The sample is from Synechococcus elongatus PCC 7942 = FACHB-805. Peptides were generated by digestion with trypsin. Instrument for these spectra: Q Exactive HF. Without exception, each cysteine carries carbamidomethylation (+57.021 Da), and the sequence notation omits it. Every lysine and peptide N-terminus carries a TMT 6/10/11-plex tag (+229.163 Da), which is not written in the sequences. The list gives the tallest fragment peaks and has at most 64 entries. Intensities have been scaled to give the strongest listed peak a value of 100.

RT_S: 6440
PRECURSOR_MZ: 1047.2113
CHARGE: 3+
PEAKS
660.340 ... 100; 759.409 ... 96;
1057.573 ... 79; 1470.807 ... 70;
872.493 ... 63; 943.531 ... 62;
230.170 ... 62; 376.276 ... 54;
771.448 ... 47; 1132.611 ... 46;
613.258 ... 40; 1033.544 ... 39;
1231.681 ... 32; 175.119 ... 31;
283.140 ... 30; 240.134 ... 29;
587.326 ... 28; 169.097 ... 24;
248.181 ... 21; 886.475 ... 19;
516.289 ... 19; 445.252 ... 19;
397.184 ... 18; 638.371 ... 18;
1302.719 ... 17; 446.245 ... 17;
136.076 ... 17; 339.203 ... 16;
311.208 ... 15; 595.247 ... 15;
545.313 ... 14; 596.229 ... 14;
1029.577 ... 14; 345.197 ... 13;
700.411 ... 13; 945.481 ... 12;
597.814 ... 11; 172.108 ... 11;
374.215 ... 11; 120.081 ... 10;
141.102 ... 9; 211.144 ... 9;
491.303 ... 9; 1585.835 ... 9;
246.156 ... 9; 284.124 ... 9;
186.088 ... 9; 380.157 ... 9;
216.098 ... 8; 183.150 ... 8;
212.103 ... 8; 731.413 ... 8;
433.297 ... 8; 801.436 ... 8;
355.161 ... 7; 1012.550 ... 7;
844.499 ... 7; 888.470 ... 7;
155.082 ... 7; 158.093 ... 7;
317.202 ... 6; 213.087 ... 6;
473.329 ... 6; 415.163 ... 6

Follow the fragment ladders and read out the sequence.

From precursor m/z 1047.2113 and charge 3+, the neutral mass comes to 3138.612 Da.

y series, reading in from the C-terminus, initial value water plus a proton (19.018):
y1 175.119: +156.101 = R
y2 246.156: +71.037 = A
y3 374.215: +128.059 = Q
y4 445.252: +71.037 = A
y5 516.289: +71.037 = A
y6 587.326: +71.037 = A
y7 700.411: +113.085 = L/I
y8 771.448: +71.037 = A
y9 886.475: +115.027 = D
y10 1033.544: +147.069 = F
y11 1132.611: +99.067 = V
y12 1231.681: +99.070 = V
y13 1302.719: +71.038 = A
y15 1470.807: +168.088 = a gap, perhaps A + P
y16 1585.835: +115.028 = D
Difference between MH+ and the last y ion: 1553.78 = a gap that this step does not resolve

b-ion series, N-terminus onward, starting at 1.007 (a proton):
b1 317.202: +316.195 = S with the terminal +229.16
b2 446.245: +129.043 = E
b3 545.313: +99.068 = V
b4 660.340: +115.027 = D
b5 759.409: +99.069 = V
b6 872.493: +113.084 = L/I
b7 943.531: +71.038 = A
b8 1057.573: +114.042 = N

From b 1057.573, y 1585.835 and the neutral mass: 497.22 = a gap that this step does not resolve

Result: SEVDVLAN<497.22>D<168.088>AVVFDALAAAQAR, incomplete where a mass is shown. L stands for leucine or isoleucine, which have the same mass.

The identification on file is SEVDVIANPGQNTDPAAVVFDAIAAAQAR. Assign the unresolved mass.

497.22 Da is PGQNT, whose residues add up to 497.223.
168.088 Da is PA, whose residues add up to 168.090.
Total: 3138.615 Da calculated, 3138.612 Da from the precursor.

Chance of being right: 99%
Peak annotations: immonium F at 120.081; int PA-CO at 141.102; int PG at 155.082; y1-NH3 at 158.093; int PA at 169.097; y1 at 175.119; int AN at 186.088; int NP at 212.103; int DP at 213.087; int NT at 216.098; intact tag at 230.170; int PAA at 240.134; y2 at 246.156; int ANP at 283.140; int DPA at 284.124; b1 at 317.202; int PAAV at 339.203; int DPAA at 355.161; y3 at 374.215; int NPGQ at 397.184; y4 at 445.252; b2 at 446.245; y5 at 516.289; b3 at 545.313; y6 at 587.326; int PGQNTD at 613.258; b4 at 660.340; y7 at 700.411; a5 at 731.413; b5 at 759.409; y8 at 771.448; a6 at 844.499; b6 at 872.493; y9 at 886.475; b7 at 943.531; a8 at 1029.577; y10 at 1033.544; b8 at 1057.573; y11 at 1132.611; y12 at 1231.681; y13 at 1302.719; y15 at 1470.807; y16 at 1585.835